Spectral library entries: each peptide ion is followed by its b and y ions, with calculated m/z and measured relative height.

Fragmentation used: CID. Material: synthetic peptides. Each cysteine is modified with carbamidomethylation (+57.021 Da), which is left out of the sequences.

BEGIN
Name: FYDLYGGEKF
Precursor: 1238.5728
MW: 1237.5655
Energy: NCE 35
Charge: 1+
423.224 2 = y3
426.166 26 = b3
480.245 12 = y4
537.267 69 = y5
539.250 14 = b4
700.330 52 = y6
702.313 18 = b5
759.335 9 = b6
813.414 100 = y7
816.356 12 = b7
928.441 36 = y8
945.399 54 = b8
1073.494 19 = b9
1091.504 38 = y9
END

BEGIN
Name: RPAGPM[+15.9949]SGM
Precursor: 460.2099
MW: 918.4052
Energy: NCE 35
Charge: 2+
150.058 27 = y1
207.080 28 = y2
240.140 2 = b5²⁺
254.161 50 = b2
294.112 30 = y3
313.658 9 = b6²⁺
325.198 26 = b3
357.174 20 = b7²⁺
382.220 16 = b4
385.684 100 = b8²⁺
441.147 3 = y4
479.272 2 = b5
538.200 15 = y5
595.221 24 = y6
626.308 73 = b6
666.259 33 = y7
713.340 29 = b7
763.311 1 = y8
770.361 49 = b8
END

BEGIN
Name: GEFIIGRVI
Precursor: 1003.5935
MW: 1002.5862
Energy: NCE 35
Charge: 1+
334.140 7 = b3
387.271 1 = y3
444.293 3 = y4
447.224 11 = b4
557.377 4 = y5
560.308 5 = b5
617.329 1 = b6
670.461 5 = y6
773.430 50 = b7
817.529 100 = y7
872.499 17 = b8
946.572 1 = y8
END

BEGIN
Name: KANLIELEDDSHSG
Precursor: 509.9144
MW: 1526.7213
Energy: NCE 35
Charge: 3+
163.071 4 = y2
194.085 1 = y4²⁺
200.139 1 = b2
214.137 1 = b4²⁺
251.598 1 = y5²⁺
270.679 8 = b5²⁺
300.130 7 = y3
309.112 9 = y6²⁺
314.182 19 = b3
335.200 11 = b6²⁺
373.633 14 = y7²⁺
387.162 12 = y4
391.742 17 = b7²⁺
427.266 18 = b4
430.175 42 = y8²⁺
456.263 74 = b8²⁺
494.696 23 = y9²⁺
502.189 15 = y5
513.777 1 = b9²⁺
540.350 35 = b5
551.238 9 = y10²⁺
571.290 16 = b10²⁺
607.780 2 = y11²⁺
617.216 87 = y6
664.802 3 = y12²⁺
669.393 60 = b6
683.336 100 = b12²⁺
700.320 9 = y13²⁺
726.852 5 = b13²⁺
746.259 39 = y7
782.477 21 = b7
859.343 9 = y8
911.520 6 = b8
988.385 6 = y9
1026.547 1 = b9
1141.573 1 = b10
END

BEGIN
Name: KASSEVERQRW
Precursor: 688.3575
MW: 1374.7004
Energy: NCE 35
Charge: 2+
200.139 2 = b2
205.097 1 = y1
287.171 2 = b3
361.198 4 = y2
366.182 1 = b7²⁺
374.203 2 = b4
437.238 7 = y6²⁺
489.257 12 = y3
501.759 3 = y7²⁺
503.246 6 = b5
545.275 7 = y8²⁺
586.313 100 = b10²⁺
588.791 19 = y9²⁺
602.314 4 = b6
624.310 15 = y10²⁺
645.358 30 = y4
731.357 21 = b7
774.401 1 = y5
873.469 7 = y6
887.458 13 = b8
1002.512 2 = y7
1015.517 5 = b9
1089.544 1 = y8
1176.576 2 = y9
END

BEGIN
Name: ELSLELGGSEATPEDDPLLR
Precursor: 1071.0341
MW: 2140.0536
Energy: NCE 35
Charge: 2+
330.166 1 = b3
401.287 1 = y3
443.250 1 = b4
498.340 15 = y4
563.791 1 = y10²⁺
572.293 2 = b5
613.367 7 = y5
628.312 1 = y11²⁺
685.377 3 = b6
700.339 1 = y13²⁺
728.394 3 = y6
742.398 2 = b7
785.391 1 = y15²⁺
799.420 2 = b8
849.913 1 = y16²⁺
857.436 2 = y7
886.452 3 = b9
949.971 3 = y18²⁺
954.489 100 = y8
1015.494 5 = b10
1055.537 29 = y9
1086.531 4 = b11
1126.574 18 = y10
1187.579 21 = b12
1255.616 8 = y11
1284.632 1 = b13
1342.649 7 = y12
1399.670 8 = y13
1413.674 1 = b14
1456.691 18 = y14
1528.701 2 = b15
1569.776 6 = y15
1643.728 3 = b16
1698.818 2 = y16
1740.781 1 = b17
1811.902 1 = y17
1853.865 1 = b18
1898.934 1 = y18
1966.949 2 = b19
END

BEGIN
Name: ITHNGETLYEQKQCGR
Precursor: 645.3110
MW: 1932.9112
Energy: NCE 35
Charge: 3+
215.139 4 = b2
232.140 2 = y2
233.624 1 = b4²⁺
262.135 5 = b5²⁺
324.666 5 = y5²⁺
352.198 7 = b3
377.180 2 = b7²⁺
388.695 9 = y6²⁺
392.171 8 = y3
466.241 6 = b4
520.230 23 = y4
523.262 5 = b5
534.748 14 = y8²⁺
579.775 28 = b10²⁺
641.814 1 = y10²⁺
648.325 1 = y5
652.305 5 = b6
706.335 3 = y11²⁺
707.852 6 = b12²⁺
734.846 53 = y12²⁺
753.353 3 = b7
771.881 5 = b13²⁺
776.383 13 = y6
791.868 100 = y13²⁺
851.896 10 = b14²⁺
860.397 78 = y14²⁺
866.437 8 = b8
880.407 4 = b15²⁺
905.426 9 = y7
910.921 9 = y15²⁺
1029.500 16 = b9
1068.489 3 = y8
1158.543 12 = b10
1181.573 1 = y9
1282.621 1 = y10
1286.601 3 = b11
1414.696 1 = b12
1468.685 1 = y12
END

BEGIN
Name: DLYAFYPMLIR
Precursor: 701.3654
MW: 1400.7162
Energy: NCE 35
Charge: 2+
229.118 6 = b2
288.203 4 = y2
315.194 1 = y5²⁺
392.182 27 = b3
401.287 3 = y3
463.219 33 = b4
470.260 2 = y7²⁺
532.328 2 = y4
587.310 42 = y9²⁺
610.287 57 = b5
629.380 83 = y5
773.350 54 = b6
792.444 100 = y6
870.403 2 = b7
939.512 85 = y7
1001.444 1 = b8
1010.549 44 = y8
1114.528 7 = b9
1173.613 12 = y9
1227.612 7 = b10
END

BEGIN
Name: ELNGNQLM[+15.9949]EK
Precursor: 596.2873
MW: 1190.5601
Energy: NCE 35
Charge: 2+
243.134 7 = b2
276.155 50 = y2
357.177 5 = b3
389.692 1 = y6²⁺
414.198 6 = b4
418.203 4 = y7²⁺
423.191 77 = y3
475.224 100 = y8²⁺
528.241 6 = b5
536.275 62 = y4
656.300 5 = b6
664.333 34 = y5
769.384 5 = b7
778.376 18 = y6
835.398 49 = y7
916.419 14 = b8
949.441 45 = y8
1045.462 27 = b9
1062.525 17 = y9
END

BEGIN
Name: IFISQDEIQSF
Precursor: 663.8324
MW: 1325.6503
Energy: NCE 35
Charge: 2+
253.118 56 = y2
261.160 35 = b2
374.244 39 = b3
381.177 41 = y3
461.276 7 = b4
494.261 36 = y4
589.334 43 = b5
623.304 15 = y5
704.361 14 = b6
738.330 34 = y6
833.404 52 = b7
866.389 11 = y7
946.488 67 = b8
953.421 100 = y8
1066.505 4 = y9
1074.547 98 = b9
1161.579 29 = b10
1213.573 1 = y10
END

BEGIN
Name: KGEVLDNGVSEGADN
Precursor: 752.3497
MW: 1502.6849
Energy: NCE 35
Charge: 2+
248.088 5 = y2
315.166 2 = b3
319.125 1 = y3
376.146 9 = y4
407.209 1 = b8²⁺
414.235 9 = b4
456.743 1 = b9²⁺
500.259 2 = b10²⁺
505.189 15 = y5
527.319 16 = b5
564.780 1 = b11²⁺
592.221 48 = y6
593.291 17 = b12²⁺
628.810 25 = b13²⁺
642.346 12 = b6
686.323 59 = b14²⁺
691.289 3 = y7
748.311 1 = y8
756.389 1 = b7
813.410 5 = b8
862.354 7 = y9
912.479 100 = b9
977.381 11 = y10
999.511 34 = b10
1090.465 7 = y11
1128.553 39 = b11
1185.575 6 = b12
1189.533 2 = y12
1256.612 23 = b13
1318.576 1 = y13
1371.639 2 = b14
1375.597 1 = y14
END

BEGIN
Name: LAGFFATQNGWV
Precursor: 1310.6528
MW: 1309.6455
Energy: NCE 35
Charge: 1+
389.218 1 = b4
475.230 1 = y4
536.287 3 = b5
603.289 4 = y5
607.324 3 = b6
704.336 13 = y6
708.372 4 = b7
775.373 8 = y7
836.430 23 = b8
922.442 10 = y8
950.473 20 = b9
1007.495 19 = b10
1069.510 2 = y9
1126.532 14 = y10
1193.574 100 = b11
1197.569 3 = y11
END